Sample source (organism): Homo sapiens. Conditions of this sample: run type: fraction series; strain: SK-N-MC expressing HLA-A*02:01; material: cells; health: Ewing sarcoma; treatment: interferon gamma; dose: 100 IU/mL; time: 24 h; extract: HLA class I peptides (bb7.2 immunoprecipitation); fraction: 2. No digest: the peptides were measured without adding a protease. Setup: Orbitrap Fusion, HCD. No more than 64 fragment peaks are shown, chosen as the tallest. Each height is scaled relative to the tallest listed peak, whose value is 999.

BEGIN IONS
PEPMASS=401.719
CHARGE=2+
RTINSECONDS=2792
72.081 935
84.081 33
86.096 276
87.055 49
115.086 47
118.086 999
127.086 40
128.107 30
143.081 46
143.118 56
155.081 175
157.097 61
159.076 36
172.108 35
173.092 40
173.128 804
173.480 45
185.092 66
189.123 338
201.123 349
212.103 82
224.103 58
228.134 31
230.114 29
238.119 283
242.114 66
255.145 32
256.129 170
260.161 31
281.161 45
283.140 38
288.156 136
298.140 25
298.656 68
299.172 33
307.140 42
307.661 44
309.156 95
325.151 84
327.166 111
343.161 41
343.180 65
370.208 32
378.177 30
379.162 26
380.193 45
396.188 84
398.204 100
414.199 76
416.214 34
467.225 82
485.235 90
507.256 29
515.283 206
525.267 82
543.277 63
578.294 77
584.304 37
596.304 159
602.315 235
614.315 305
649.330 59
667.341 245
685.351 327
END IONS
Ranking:
#1 SLSPGTAAV | 90%
#2 LSSPASAAV | 5%
The evidence is split between these peptides.
Mods: none
Theoretical neutral mass: 801.4232 Da
Backbone bonds with an ion: 5 of 8
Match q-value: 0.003
Source protein: F-box only protein 42 (FBXO42, Q6P3S6)
Order not fixed by the main ion series: S1-L2, P4-T6
Labelled peaks (top candidate): {"72.081": "immonium V", "86.096": "immonium L/I", "115.086": "AA-CO internal", "118.086": "y1", "127.086": "PG-CO internal", "143.081": "AA internal", "155.081": "PG internal", "157.097": "SP-CO internal", "159.076": "GT internal", "173.092": "TA internal", "173.128": "a2", "185.092": "SP internal", "189.123": "y2", "201.123": "b2", "212.103": "GTA-H2O internal", "224.103": "SPG-H2O internal", "230.114": "GTA internal", "238.119": "PGT-H2O internal", "242.114": "SPG internal", "256.129": "PGT internal", "260.161": "y3", "288.156": "b3", "327.166": "PGTA internal", "343.161": "SPGT internal", "398.204": "PGTAA internal", "515.283": "y6", "525.267": "b6-H2O", "543.277": "b6", "584.304": "y7-H2O", "596.304": "b7-H2O", "602.315": "y7", "614.315": "b7", "667.341": "b8-H2O", "685.351": "b8"}